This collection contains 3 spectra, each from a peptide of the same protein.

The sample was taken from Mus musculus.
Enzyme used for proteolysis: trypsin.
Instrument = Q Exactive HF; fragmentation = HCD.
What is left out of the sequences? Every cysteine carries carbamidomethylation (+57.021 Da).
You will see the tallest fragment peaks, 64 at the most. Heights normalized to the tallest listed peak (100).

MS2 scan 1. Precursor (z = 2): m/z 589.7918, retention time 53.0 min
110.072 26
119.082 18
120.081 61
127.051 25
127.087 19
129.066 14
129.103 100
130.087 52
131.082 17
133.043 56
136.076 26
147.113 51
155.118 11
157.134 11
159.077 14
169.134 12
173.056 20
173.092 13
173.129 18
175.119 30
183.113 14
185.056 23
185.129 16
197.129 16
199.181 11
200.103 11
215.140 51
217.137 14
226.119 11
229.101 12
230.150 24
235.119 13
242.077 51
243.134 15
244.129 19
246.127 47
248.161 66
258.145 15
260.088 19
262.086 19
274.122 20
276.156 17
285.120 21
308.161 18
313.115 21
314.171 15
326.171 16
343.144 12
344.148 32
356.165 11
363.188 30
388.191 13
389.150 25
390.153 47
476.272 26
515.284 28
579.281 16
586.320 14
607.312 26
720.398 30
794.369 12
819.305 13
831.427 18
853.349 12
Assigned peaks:
129.10 → y(1)-H2O
248.16 → y(2)
130.09 → y(1)-NH3
147.11 → y(1)
242.08 → b(3)-H2O
363.19 → y(3)
720.40 → y(6)
607.31 → y(5)
476.27 → y(4)
230.15 → y(2)-H2O
313.12 → b(4)-H2O
173.06 → b(2)
260.09 → b(3)
831.43 → y(7)-NH3
First choice: GDSAQLMLDTK
Match confidence: firm, 99%

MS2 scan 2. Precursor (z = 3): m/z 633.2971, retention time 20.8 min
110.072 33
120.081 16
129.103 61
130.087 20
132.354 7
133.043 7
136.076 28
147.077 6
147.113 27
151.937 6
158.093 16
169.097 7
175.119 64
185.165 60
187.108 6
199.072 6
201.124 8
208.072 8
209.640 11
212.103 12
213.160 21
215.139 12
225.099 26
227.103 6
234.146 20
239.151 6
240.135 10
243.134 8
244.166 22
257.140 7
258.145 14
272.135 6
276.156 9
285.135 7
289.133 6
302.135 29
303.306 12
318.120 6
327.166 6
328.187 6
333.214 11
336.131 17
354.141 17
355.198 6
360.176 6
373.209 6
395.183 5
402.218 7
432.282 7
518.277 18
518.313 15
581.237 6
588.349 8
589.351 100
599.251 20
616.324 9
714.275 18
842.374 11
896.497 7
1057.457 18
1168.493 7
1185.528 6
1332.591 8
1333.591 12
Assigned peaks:
129.10 → y(1)-H2O
185.17 → a(2)
110.07 → immonium H
136.08 → immonium Y
147.11 → y(1)
213.16 → b(2)
130.09 → y(1)-NH3
599.25 → y(4)
714.28 → y(5)
1057.46 → y(8)
354.14 → internal-ESH
336.13 → internal-ESH-H2O
120.08 → immonium F
258.15 → y(2)-H2O
1333.59 → y(10) 13C
842.37 → y(6)
276.16 → y(2)
1332.59 → y(10)
133.04 → immonium C(cam)
1168.49 → y(9)-NH3
1185.53 → y(9)
581.24 → y(4)-H2O
First choice: VLESHFQSQKDCYEK
Match confidence: firm, 99%

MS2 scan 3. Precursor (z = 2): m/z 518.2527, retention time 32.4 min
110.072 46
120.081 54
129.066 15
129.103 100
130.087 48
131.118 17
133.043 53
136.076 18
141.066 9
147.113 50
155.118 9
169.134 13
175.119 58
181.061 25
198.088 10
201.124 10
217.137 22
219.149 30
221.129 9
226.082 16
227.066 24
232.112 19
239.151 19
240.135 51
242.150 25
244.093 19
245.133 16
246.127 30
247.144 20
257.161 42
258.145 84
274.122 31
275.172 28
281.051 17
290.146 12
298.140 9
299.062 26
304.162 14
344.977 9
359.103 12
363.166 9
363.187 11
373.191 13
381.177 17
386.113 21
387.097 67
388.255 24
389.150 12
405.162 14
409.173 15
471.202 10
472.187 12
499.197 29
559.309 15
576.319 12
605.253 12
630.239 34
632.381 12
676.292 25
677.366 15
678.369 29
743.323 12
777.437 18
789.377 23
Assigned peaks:
129.10 → y(1)-H2O
258.15 → y(2)-NH3
387.10 → b(3)-NH3
133.04 → immonium C(cam)
147.11 → y(1)
130.09 → y(1)-NH3
257.16 → y(2)-H2O
630.24 → b(5)-H2O
499.20 → b(4)-H2O
275.17 → y(2)
388.26 → y(3)
227.07 → b(2)-NH3
386.11 → b(3)-H2O
244.09 → b(2)
226.08 → b(2)-H2O
405.16 → internal-CIM
373.19 → internal-MIQ
389.15 → internal-DCI
632.38 → y(5)
743.32 → b(6)-H2O
First choice: QDCIMIQK
Match confidence: firm, 99%

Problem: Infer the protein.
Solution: Unconventional myosin-Va (Myo5c, E9Q1F5).